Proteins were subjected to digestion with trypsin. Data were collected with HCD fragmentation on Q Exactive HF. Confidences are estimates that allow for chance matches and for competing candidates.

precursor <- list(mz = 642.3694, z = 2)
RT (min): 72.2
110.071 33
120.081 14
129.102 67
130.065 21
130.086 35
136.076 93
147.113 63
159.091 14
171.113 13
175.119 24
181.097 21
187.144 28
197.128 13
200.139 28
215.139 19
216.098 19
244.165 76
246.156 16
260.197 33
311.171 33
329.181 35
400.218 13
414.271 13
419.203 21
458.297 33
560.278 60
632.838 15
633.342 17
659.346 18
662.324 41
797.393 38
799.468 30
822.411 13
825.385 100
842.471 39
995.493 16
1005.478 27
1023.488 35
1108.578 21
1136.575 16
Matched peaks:
147.113,y1 +K
244.165,y2 +P
842.471,y7
215.139,b2 +IT
329.181,b3 +N
129.102,y1-18
130.086,y1-17
197.128,b2-18
311.171,b3-18
187.144,a2
400.218,LK[+43.0058]D internal
Peptide: ITNLAQLK[+43.0058]DPK [high]
Molecular formula: C56H98N16O18 | Monoisotopic mass: 1282.7245 Da | Mass error: -0.2 ppm | Intensity explained: 33% | Bonds covered: 5 of 10